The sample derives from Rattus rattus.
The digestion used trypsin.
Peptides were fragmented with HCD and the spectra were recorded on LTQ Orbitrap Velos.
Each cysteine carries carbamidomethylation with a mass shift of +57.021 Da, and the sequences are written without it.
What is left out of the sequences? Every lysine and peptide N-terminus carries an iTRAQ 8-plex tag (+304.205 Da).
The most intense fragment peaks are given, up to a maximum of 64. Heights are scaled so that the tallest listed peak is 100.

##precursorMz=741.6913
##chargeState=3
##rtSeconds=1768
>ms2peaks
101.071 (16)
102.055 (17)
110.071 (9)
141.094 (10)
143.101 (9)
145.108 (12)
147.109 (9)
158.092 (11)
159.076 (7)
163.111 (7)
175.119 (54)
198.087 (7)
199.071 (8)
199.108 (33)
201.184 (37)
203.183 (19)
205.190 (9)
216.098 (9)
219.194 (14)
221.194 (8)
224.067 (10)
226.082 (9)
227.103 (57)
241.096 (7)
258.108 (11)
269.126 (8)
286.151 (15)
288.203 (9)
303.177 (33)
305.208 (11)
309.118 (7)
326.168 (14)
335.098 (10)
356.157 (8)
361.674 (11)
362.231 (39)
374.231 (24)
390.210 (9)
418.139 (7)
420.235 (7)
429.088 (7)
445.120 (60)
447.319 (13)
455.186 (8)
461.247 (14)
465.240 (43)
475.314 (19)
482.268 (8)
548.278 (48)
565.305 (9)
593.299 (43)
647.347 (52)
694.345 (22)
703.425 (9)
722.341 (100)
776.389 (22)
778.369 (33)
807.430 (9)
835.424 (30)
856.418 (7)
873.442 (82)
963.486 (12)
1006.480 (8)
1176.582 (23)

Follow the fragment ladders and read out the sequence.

The precursor, m/z 741.6913 with charge state 3+, has neutral mass 2222.052 Da.

y series read C-terminus first; origin at water plus a proton (19.018):
y1 175.119: +156.101 = R
y2 303.177: +128.058 = Q
y3 390.210: +87.033 = S
y4 461.247: +71.037 = A
y5 548.278: +87.031 = S
y6 647.347: +99.069 = V
y7 776.389: +129.042 = E
y8 873.442: +97.053 = P
Mass difference, last y ion to MH+: 1349.62 = a gap (residues unknown)

b series read N-terminus first; origin at a proton (1.007):
b1 465.240: +464.233 = C(+57.02) with the terminal +304.21
b2 593.299: +128.059 = Q
b3 722.341: +129.042 = E
b4 835.424: +113.083 = L/I
b5 963.486: +128.062 = Q

Given the precursor mass, the b ion at 963.486 and the y ion at 873.442 break bonds that are 387.14 apart: a gap (residues unknown)

The steps fix CQELQ<gap 387.14>PEVSASQR, where a mass stands for residues that they leave open. L is written for L/I.

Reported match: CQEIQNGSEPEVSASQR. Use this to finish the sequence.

- NGSE: calculated 387.139, observed 387.14
The whole peptide comes to 2222.054 Da, against 2222.052 measured.

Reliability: 0.99
Annotated peaks:
ion	m/z
y1	175.119
y2	303.177
y3	390.210
y4	461.247
y5	548.278
y6	647.347
y7	776.389
y8	873.442
b1	465.240
b2	593.299
b3	722.341
b4	835.424
b5	963.486
y1-17	158.092
y2-17	286.151
y8-17	856.418
a2	565.305
a3	694.345
a4	807.430
internal-SA	159.076
internal-SQ-18	198.087
internal-EP-28	199.108
internal-SQ	216.098
internal-EP	227.103
internal-QE	258.108
internal-PEV	326.168
immonium Q	101.071
immonium E	102.055
tag ion	305.208